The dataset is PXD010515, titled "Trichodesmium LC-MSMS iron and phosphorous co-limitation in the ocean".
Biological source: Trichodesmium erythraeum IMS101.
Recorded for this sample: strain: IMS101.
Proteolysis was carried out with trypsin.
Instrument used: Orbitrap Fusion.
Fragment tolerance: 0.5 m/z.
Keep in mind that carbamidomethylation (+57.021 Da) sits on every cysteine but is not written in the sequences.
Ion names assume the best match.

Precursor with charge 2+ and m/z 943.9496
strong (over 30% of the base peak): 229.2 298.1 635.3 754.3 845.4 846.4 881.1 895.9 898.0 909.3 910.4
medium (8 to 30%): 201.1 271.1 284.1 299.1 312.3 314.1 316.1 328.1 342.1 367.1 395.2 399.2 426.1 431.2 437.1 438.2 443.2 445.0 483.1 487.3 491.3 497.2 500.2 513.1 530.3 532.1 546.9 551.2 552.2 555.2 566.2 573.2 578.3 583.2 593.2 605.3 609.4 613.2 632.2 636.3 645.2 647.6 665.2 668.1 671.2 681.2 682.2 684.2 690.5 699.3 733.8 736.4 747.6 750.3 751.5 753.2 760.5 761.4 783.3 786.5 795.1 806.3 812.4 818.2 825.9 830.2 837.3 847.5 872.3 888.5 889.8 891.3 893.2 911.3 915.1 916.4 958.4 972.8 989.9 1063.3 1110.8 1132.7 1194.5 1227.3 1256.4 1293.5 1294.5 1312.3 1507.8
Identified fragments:
  395.2 y3
  555.2 y4
  699.3 y6
  812.4 y7
  909.3 y8
  1256.4 y11
  786.5 y14++
  229.2 b2
  316.1 b3
  530.3 b5
  681.2 y6-H2O
  682.2 y6-NH3
  298.1 b3-H2O
  613.2 b6-H2O
  201.1 a2
  910.4 y8 iso1
Best candidate: DLSLTTSM(ox)IPLGSCTM(ox)K
Estimated confidence: very strong, 99%
Next best: none
PTMs: oxidation on M8 and oxidation on M16
Intensity explained: 22%
Bonds covered: 9 of 16
Order not fixed by the main ion series: D1-L2, L4-T5, S7-I9, G12-S13, T15-K17